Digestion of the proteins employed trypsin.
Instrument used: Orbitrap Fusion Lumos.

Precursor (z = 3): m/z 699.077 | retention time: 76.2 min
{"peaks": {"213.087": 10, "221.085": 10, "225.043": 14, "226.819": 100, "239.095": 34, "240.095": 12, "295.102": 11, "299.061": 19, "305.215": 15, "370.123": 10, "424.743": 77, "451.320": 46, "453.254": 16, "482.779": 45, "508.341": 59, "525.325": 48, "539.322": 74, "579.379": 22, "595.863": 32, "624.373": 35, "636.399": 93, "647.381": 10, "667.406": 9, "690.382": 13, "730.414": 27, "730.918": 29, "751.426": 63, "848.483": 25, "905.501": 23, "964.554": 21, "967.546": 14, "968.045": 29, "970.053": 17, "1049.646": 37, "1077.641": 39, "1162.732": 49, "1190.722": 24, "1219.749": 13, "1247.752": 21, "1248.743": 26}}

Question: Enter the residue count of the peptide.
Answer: 15 amino acid residues.

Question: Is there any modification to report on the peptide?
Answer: Yes, the following: a TMTpro tag on the N-terminus, deamidation on N11 and a TMTpro tag on K15.

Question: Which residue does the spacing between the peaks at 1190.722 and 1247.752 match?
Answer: Delta = 57.030; match: glycine (G) (residue mass 57.021).

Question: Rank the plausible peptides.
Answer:
1) [TMTpro]-RGEIFGLLGPN[Deamidated]GAGK[TMTpro] | high, 99%

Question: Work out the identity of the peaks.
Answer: 451.320 [y1]; 508.341 [y2]; 579.379 [y3]; 636.399 [y4]; 751.426 [y5]; 848.483 [y6]; 424.743 [y6(2+)]; 905.501 [y7]; 453.254 [y7(2+)]; 647.381 [b3]; 964.554 [b6]; 482.779 [b6(2+)]; 1077.641 [b7]; 539.322 [b7(2+)]; 1190.722 [b8]; 595.863 [b8(2+)]; 1247.752 [b9]; 624.373 [b9(2+)]; 730.414 [b11(2+)]; 1049.646 [a7]; 1162.732 [a8]; 1219.749 [a9]; 213.087 [internal PN[Deamidated]]; 305.215 [intact tag]; 730.918 [b11(2+) M+1]

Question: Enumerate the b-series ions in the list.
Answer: b3, b6, b7, b8, b9 and b11.

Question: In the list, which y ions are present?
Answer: y1, y2, y3, y4, y5, y6 and y7.

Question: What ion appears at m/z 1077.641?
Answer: The annotation at m/z 1077.641 is b7, which stands for the first 7 residues (RGEIFGL), charge 1+.

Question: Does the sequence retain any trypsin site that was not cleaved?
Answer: The count is 1, after R1.